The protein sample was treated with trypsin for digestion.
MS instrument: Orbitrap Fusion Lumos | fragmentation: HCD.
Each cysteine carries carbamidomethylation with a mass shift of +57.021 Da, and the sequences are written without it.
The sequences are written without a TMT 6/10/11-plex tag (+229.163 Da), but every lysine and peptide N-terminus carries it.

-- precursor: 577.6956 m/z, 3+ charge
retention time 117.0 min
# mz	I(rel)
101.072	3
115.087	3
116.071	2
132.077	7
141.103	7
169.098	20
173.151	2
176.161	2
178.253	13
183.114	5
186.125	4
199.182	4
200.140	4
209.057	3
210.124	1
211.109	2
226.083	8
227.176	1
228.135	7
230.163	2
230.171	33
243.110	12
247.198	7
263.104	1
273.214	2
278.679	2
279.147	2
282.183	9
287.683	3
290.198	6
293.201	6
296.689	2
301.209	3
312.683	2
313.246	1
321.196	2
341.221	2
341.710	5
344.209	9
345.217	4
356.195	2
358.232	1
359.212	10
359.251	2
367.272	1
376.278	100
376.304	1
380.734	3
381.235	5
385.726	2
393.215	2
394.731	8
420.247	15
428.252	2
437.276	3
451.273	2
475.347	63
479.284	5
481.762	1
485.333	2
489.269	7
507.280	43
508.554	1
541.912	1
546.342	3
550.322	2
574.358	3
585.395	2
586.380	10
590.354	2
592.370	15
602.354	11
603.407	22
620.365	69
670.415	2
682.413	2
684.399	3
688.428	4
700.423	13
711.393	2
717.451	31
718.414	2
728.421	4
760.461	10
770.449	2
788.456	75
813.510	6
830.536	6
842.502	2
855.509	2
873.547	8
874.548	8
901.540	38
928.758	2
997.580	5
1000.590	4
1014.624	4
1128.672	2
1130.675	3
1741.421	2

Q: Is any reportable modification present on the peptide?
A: Yes. What should be reported: oxidation to kynurenine on W1.

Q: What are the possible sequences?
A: {"W[+3.9949]SIPALLNQVK": "probable, 90%"}

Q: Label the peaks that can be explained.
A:
* 101.072 = imm. Q
* 141.103 = internal PA-CO
* 169.098 = internal PA
* 199.182 = internal LL-CO
* 200.140 = internal LN-CO
* 227.176 = internal LL
* 228.135 = internal LN
* 230.171 = whole tag
* 243.110 = internal NQ
* 282.183 = internal IPA
* 341.221 = internal LLN
* 356.195 = internal LNQ
* 359.251 = y1-NH3
* 376.278 = y1
* 420.247 = b1
* 475.347 = y2
* 479.284 = a2
* 489.269 = b2-H2O
* 507.280 = b2
* 585.395 = y3-H2O
* 586.380 = y3-NH3
* 592.370 = a3
* 602.354 = b3-H2O
* 603.407 = y3
* 620.365 = b3
* 700.423 = y4-NH3
* 717.451 = y4
* 760.461 = a5
* 770.449 = b5-H2O
* 788.456 = b5
* 813.510 = y5-NH3
* 830.536 = y5
* 873.547 = a6
* 874.548 = a6 iso1
* 901.540 = b6
* 1014.624 = b7
* 1128.672 = b8